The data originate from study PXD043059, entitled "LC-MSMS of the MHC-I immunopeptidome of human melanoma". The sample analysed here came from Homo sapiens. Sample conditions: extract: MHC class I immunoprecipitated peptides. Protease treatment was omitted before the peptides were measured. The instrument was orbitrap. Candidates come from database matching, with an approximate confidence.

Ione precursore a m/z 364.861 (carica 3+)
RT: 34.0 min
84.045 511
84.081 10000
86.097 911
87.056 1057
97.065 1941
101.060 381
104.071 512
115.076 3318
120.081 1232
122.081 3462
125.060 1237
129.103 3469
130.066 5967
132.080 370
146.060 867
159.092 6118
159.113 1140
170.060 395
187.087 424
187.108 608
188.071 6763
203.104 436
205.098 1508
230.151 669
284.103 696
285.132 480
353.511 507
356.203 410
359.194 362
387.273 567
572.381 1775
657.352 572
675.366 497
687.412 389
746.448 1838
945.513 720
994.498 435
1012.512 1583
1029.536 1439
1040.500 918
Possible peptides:
#1 KTKETSVNW, probability 0.90
PTMs: none
Chemical formula: C48H77N13O16
Matched intensity: 32%
Bond coverage: 3 of 8
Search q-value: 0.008
Peak assignments:
84.05 Imm-E-H2O
84.08 Imm-K-NH3
87.06 Imm-N
159.09 Imm-W
187.09 y1-H2O
205.10 y1
230.15 b2
657.35 b6-H2O
675.37 b6